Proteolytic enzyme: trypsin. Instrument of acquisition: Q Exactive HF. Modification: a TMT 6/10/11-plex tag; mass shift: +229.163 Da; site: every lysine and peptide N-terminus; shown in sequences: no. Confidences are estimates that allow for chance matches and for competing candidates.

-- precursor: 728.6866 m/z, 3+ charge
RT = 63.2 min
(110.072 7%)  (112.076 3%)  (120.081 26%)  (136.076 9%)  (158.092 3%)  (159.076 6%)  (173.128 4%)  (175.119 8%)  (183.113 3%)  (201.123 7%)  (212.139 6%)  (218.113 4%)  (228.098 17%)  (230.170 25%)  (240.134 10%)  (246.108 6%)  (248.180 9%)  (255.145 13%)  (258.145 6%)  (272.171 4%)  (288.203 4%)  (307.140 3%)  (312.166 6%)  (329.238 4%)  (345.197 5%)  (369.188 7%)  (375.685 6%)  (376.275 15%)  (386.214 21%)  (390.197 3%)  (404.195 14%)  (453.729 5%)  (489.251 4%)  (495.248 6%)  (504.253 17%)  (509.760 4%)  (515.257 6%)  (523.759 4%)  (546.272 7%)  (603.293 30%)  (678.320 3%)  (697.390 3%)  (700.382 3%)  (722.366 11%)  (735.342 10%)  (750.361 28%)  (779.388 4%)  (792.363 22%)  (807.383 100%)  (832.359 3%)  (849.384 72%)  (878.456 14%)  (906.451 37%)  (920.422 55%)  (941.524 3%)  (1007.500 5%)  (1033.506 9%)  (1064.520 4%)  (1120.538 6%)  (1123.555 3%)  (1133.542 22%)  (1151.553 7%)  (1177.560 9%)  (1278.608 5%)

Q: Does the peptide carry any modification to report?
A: The answer is no.

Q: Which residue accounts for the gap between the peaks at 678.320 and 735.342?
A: The separation is 57.022, consistent with glycine (G) at residue mass 57.021.

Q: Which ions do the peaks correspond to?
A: 175.119 y1 +R, 272.171 y2 +P, 386.214 y4 +GG, 515.257 y5 +E, 678.320 y6 +Y, 735.342 y7 +G, 792.363 y8 +G, 849.384 y9 +G, 920.422 y10 +A, 1033.506 y11 +L, 1120.538 y12 +S, 1177.560 y13 +G, 1278.608 y14 +T, 345.197 b1 +D, 489.251 b3 +GS, 546.272 b4 +G, 603.293 b5 +G, 750.361 b6 +F, 807.383 b7 +G, 906.451 b8 +V, 1007.500 b9 +T, 1064.520 b10 +G, 1151.553 b11 +S, 158.092 y1-NH3, 255.145 y2-NH3, 312.166 y3-NH3, 369.188 y4-NH3, 832.359 y9-NH3, 1133.542 b11-H2O, 722.366 a6, 779.388 a7, 878.456 a8, 1123.555 a11, 159.076 internal TG, 173.128 internal VT-CO, 183.113 internal VT-H2O, 201.123 internal VT, 228.098 internal TGS-H2O, 240.134 internal GVT-H2O, 246.108 internal TGS, 258.145 internal GVT, 120.081 imm(F), 136.076 imm(Y), 230.170 tag ion

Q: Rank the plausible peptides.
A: DGSGGFGVTGSLAGGGYEGGPR
Reliability: high

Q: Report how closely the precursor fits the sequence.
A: Error -3.0 ppm vs. calculated m/z 728.6888.